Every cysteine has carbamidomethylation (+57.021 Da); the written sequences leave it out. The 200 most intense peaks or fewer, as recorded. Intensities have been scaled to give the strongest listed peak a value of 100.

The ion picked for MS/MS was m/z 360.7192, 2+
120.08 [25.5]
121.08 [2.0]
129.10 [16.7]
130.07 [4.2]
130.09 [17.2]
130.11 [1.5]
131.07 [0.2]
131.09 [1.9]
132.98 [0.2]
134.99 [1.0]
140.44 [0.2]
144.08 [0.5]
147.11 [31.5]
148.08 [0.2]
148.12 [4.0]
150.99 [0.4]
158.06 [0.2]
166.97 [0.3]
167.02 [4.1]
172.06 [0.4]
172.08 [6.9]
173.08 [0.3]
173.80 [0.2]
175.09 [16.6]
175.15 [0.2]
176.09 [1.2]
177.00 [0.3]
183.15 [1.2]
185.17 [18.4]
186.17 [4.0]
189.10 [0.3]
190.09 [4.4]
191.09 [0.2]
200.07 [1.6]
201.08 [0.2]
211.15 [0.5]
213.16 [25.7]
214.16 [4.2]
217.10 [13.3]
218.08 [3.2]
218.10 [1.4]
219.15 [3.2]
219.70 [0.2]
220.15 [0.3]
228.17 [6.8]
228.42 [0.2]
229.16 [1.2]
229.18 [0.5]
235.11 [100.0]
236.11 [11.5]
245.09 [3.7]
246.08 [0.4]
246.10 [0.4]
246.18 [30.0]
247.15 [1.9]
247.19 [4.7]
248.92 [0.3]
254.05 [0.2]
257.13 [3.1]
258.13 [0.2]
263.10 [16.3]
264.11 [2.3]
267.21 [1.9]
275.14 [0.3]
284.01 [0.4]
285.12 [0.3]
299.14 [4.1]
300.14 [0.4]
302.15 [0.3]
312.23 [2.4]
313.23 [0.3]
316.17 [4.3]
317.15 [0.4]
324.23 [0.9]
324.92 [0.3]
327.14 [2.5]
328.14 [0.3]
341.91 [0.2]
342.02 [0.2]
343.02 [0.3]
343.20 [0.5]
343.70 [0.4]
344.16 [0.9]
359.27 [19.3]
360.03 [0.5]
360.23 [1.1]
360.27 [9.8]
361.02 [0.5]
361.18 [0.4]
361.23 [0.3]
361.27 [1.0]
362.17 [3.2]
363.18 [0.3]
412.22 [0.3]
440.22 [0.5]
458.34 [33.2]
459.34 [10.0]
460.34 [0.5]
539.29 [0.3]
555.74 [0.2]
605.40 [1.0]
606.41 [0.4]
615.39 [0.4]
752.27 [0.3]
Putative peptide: DFVLVK
Conf.: 0.90
PTMs: none
Monoisotopic mass: 719.4218 Da
Error: +2.9 ppm
Matched intensity: 76%
Precursor neutral mass: 719.424 Da
Order taken from the database: V3-L4
Interpreted peaks: 120.08 immonium F; 121.08 immonium F+i; 129.10 y1-18; 130.09 y1-17; 130.11 y1-18+i; 131.09 y1-17+i; 147.11 y1; 148.12 y1+i; 185.17 VL-28 internal; 186.17 VL-28 internal+i; 213.16 VL internal; 214.16 VL internal+i; 219.15 FV-28 internal; 220.15 FV-28 internal+i; 228.17 y2-18; 229.16 y2-17; 229.18 y2-18+i; 235.11 a2; 236.11 a2+i; 245.09 b2-18; 246.10 b2-18+i; 246.18 y2; 247.15 FV internal; 247.19 y2+i; 263.10 b2; 264.11 b2+i; 312.23 VLV internal; 313.23 VLV internal+i; 344.16 b3-18; 360.23 FVL internal; 458.34 y4; 459.34 y4+i; 460.34 y4+2i; 605.40 y5; 606.41 y5+i

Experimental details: In terms of species, the sample is from Homo sapiens. Enzymatic digestion was performed using trypsin. Fragmentation | HCD.